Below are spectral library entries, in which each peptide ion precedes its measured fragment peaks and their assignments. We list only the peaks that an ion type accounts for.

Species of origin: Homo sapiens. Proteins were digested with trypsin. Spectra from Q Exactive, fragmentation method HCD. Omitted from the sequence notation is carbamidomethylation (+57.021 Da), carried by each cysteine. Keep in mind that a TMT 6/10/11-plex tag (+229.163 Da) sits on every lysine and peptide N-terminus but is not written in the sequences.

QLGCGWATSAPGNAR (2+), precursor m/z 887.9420
```text
mz[158.092] = 7 (y1-NH3+)
mz[159.092] = 11 (immonium W)
mz[175.119] = 46 (y1+)
mz[186.087] = 4 (internal NA)
mz[230.170] = 100 (whole tag)
mz[269.124] = 16 (internal PGN)
mz[330.233] = 35 (a1+)
mz[340.161] = 12 (internal APGN)
mz[343.171] = 6 (y3-NH3+)
mz[358.228] = 81 (b1+)
mz[443.318] = 11 (a2+)
mz[471.312] = 19 (b2+)
mz[497.245] = 29 (y5-NH3+)
mz[514.272] = 35 (y5+)
mz[528.334] = 15 (b3+)
mz[585.309] = 4 (y6+)
mz[660.370] = 6 (a4+)
mz[688.365] = 20 (b4+)
mz[717.390] = 4 (a5+)
mz[745.385] = 24 (b5+)
mz[844.428] = 15 (y9+)
mz[879.432] = 11 (precursor-NH3++)
mz[903.464] = 23 (a6+)
mz[931.469] = 15 (b6+)
mz[1002.505] = 24 (b7+)
mz[1030.503] = 6 (y10+)
mz[1087.529] = 17 (y11+)
mz[1103.554] = 6 (b8+)
mz[1172.572] = 14 (b9-H2O+)
mz[1243.605] = 6 (b10-H2O+)
mz[1247.557] = 5 (y12+)
mz[1261.618] = 6 (b10+)
mz[1304.578] = 36 (y13+)
mz[1417.654] = 33 (y14+)
mz[1600.771] = 6 (b14+)
```
P(correct): 99%

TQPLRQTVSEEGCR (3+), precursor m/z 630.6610
```text
mz[133.043] = 8 (immonium C(cam))
mz[158.092] = 24 (y1-NH3+)
mz[175.119] = 52 (y1+)
mz[212.102] = 5 (internal QT-H2O)
mz[230.114] = 4 (internal QT)
mz[230.170] = 59 (whole tag)
mz[318.124] = 6 (y2-NH3+)
mz[331.218] = 13 (b1+)
mz[375.144] = 9 (y3-NH3+)
mz[392.171] = 59 (y3+)
mz[413.259] = 10 (b5++)
mz[441.265] = 10 (b2-H2O+)
mz[459.276] = 100 (b2+)
mz[521.213] = 38 (y4+)
mz[527.815] = 8 (b7++)
mz[602.769] = 12 (y10-NH3++)
mz[624.657] = 24 (precursor-H2O+++)
mz[641.419] = 10 (a4+)
mz[650.257] = 8 (y5+)
mz[669.412] = 33 (b4+)
mz[685.383] = 25 (b10++)
mz[737.288] = 72 (y6+)
mz[749.906] = 36 (b11++)
mz[769.409] = 7 (b12-H2O++)
mz[780.383] = 8 (y13++)
mz[808.486] = 22 (b5-NH3+)
mz[836.355] = 27 (y7+)
mz[937.403] = 27 (y8+)
mz[1065.463] = 33 (y9+)
```
P(correct): 99%